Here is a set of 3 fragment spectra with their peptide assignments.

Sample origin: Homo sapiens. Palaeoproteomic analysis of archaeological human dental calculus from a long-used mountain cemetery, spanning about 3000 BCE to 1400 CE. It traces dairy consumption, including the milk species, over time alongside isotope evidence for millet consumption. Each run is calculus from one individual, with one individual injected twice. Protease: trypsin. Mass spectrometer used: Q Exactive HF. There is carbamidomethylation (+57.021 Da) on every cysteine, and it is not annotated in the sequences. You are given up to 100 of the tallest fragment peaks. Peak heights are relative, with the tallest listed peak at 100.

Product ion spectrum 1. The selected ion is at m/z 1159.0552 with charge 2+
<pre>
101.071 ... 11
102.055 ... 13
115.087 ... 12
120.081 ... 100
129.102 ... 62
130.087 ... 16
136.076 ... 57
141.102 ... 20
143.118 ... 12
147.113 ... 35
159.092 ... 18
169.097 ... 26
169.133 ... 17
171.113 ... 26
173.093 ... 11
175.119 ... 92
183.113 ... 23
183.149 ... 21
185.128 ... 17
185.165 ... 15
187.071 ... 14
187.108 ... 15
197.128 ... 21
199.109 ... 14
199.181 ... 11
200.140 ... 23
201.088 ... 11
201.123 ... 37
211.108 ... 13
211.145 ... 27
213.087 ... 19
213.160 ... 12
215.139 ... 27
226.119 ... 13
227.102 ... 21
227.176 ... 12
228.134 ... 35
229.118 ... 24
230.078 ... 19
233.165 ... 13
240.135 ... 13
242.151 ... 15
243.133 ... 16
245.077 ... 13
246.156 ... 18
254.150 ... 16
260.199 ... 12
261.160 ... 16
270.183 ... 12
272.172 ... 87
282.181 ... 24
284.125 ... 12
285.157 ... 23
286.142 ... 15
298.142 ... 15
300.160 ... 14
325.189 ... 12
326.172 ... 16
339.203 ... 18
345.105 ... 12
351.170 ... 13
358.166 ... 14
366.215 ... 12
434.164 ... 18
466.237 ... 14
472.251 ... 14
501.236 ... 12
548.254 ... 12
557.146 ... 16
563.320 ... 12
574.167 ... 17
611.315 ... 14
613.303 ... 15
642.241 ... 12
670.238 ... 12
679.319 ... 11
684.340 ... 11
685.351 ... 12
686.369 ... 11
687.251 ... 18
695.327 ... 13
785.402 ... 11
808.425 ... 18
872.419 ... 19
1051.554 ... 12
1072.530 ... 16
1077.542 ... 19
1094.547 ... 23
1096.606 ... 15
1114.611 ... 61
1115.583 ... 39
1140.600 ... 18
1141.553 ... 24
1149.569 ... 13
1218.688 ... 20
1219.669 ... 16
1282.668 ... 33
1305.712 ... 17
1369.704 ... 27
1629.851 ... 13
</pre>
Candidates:
1) NDN[Deamidated]DNIFLSPLSISTAFAM[Oxidation]TK selected as M+1 (confidence 0.85)
Mods: deamidation on N3 and oxidation on M19; Theoretical neutral mass: 2315.0991 Da
Labelled peaks: 147.113 = y1, 466.237 = y4, 613.303 = y5, 684.340 = y6, 785.402 = y7, 872.419 = y8, 1072.530 = y10, 1282.668 = y12, 1369.704 = y13, 685.351 = y13²⁺, 1629.851 = y15, 230.078 = b2, 345.105 = b3, 574.167 = b5, 687.251 = b6, 129.102 = y1-H2O, 130.087 = y1-NH3, 808.425 = y8-CH4SO, 1305.712 = y13-CH4SO, 557.146 = b5-NH3, 670.238 = b6-NH3, 1149.569 = p-H2O²⁺, 120.081 = Imm-F

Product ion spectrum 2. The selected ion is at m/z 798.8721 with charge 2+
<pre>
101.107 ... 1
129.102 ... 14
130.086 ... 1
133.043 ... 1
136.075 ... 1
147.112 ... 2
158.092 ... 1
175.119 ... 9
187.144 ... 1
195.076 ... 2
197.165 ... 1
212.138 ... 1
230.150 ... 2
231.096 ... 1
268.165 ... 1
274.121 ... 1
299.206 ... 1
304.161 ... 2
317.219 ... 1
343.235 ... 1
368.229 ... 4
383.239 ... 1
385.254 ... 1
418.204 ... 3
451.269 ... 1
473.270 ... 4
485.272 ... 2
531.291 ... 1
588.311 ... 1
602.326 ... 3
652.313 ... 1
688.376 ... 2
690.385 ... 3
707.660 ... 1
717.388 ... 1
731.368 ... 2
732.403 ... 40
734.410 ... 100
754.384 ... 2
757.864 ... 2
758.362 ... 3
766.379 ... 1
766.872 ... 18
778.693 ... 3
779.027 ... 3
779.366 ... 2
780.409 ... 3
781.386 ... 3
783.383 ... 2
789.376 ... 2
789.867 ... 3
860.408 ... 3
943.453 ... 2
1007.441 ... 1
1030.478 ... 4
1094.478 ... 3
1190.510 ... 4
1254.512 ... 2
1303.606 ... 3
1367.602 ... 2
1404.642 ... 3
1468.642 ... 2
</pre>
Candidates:
1) KTLCSM[Oxidation]EEAINER (confidence 0.90)
Mods: oxidation on M6; Theoretical neutral mass: 1595.7283 Da; Mass error: +0.8 ppm; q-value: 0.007; Cleavage: one end was not made by the enzyme
Labelled peaks: 175.119 = y1, 304.161 = y2, 418.204 = y3, 531.291 = y4, 602.326 = y5, 731.368 = y6, 860.408 = y7, 1007.441 = y8, 1094.478 = y9, 1254.512 = y10, 1367.602 = y11, 1468.642 = y12, 230.150 = b2, 343.235 = b3, 158.092 = y1-NH3, 943.453 = y8-CH4SO, 1030.478 = y9-CH4SO, 1190.510 = y10-CH4SO, 1404.642 = y12-CH4SO, 212.138 = b2-H2O, 101.107 = a1, 766.872 = p-CH4SO²⁺, 789.867 = p-H2O²⁺, 133.043 = Imm-C(cam)

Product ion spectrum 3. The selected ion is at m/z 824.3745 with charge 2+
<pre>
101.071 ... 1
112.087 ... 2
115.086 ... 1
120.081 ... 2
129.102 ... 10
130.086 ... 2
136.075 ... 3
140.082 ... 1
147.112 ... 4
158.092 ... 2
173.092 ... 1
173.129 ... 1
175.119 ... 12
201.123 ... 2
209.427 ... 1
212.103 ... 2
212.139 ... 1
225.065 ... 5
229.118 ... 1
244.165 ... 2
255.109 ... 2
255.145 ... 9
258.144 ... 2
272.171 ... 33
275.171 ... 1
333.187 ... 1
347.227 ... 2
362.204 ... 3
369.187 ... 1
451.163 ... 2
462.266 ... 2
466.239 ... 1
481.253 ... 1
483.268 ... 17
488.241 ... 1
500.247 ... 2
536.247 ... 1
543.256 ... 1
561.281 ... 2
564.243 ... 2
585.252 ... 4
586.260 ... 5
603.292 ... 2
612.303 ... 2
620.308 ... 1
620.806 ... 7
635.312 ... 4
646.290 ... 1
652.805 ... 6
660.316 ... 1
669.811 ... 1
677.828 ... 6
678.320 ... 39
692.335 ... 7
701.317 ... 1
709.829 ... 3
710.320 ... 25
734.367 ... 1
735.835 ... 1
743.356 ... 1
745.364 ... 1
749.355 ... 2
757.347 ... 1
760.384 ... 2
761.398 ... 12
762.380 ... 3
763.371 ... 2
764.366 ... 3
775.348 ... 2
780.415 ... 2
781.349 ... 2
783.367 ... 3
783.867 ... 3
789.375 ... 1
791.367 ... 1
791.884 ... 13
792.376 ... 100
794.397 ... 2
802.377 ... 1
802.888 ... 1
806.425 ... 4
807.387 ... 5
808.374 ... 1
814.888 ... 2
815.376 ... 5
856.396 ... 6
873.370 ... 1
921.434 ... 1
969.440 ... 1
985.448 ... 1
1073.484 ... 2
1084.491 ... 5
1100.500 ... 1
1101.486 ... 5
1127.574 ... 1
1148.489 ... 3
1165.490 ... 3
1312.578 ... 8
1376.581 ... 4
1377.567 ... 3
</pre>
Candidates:
1) LDN[Deamidated]RYQ[Deamidated]PM[Oxidation]EPNPR (confidence 0.98)
Mods: deamidation on N3, deamidation on Q6 and oxidation on M8; Theoretical neutral mass: 1646.7359 Da; Mass error: -0.9 ppm; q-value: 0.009
Labelled peaks: 175.119 = y1, 272.171 = y2, 483.268 = y4, 612.303 = y5, 856.396 = y7, 985.448 = y8, 1148.489 = y9, 652.805 = y10²⁺, 710.320 = y11²⁺, 229.118 = b2, 500.247 = b4, 1165.490 = b9, 1376.581 = b11, 158.092 = y1-NH3, 255.145 = y2-NH3, 369.187 = y3-NH3, 466.239 = y4-NH3, 620.806 = y10-CH4SO²⁺, 678.320 = y11-CH4SO²⁺, 701.317 = y11-H2O²⁺, 646.290 = b5-NH3, 1101.486 = b9-CH4SO, 1312.578 = b11-CH4SO, 201.123 = a2, 792.376 = p-CH4SO²⁺, 815.376 = p-H2O²⁺, 564.243 = internal N[Deamidated]RYQ[Deamidated], 112.087 = Imm-R-NH3, 136.075 = Imm-Y